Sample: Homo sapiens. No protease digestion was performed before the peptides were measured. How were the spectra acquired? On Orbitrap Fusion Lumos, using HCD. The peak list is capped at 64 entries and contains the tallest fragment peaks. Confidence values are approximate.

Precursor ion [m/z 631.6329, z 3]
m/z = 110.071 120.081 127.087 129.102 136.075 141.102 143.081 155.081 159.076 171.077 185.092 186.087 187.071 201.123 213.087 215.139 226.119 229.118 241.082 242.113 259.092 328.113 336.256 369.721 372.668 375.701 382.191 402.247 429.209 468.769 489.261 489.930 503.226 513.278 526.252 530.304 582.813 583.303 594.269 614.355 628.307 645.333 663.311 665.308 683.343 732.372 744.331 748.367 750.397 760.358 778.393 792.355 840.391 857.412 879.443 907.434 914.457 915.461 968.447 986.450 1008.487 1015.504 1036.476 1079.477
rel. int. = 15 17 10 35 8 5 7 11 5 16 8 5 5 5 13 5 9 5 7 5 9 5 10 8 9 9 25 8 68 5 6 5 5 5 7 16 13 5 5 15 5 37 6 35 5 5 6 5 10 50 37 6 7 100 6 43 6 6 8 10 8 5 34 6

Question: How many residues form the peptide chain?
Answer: Residue count: 16.

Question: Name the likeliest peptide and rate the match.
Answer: LMHPDALEEPDDQNRI
Confidence: 99%
Runners-up: none

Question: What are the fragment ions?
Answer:
402.247 y(3)
530.304 y(4)
645.333 y(5)
760.358 y(6)
857.412 y(7)
429.209 y(7)^2+
986.450 y(8)
382.191 b(3)
594.269 b(5)
665.308 b(6)
778.393 b(7)
907.434 b(8)
1036.476 b(9)
513.278 y(4)-NH3
628.307 y(5)-NH3
840.391 y(7)-NH3
968.447 y(8)-H2O
750.397 a(7)
879.443 a(8)
1008.487 a(9)
159.076 DA-CO internal
185.092 PD-CO internal
187.071 DA internal
213.087 PD internal
241.082 EE-H2O internal
259.092 EE internal
328.113 PDD internal
526.252 PDALE internal
110.071 imm. H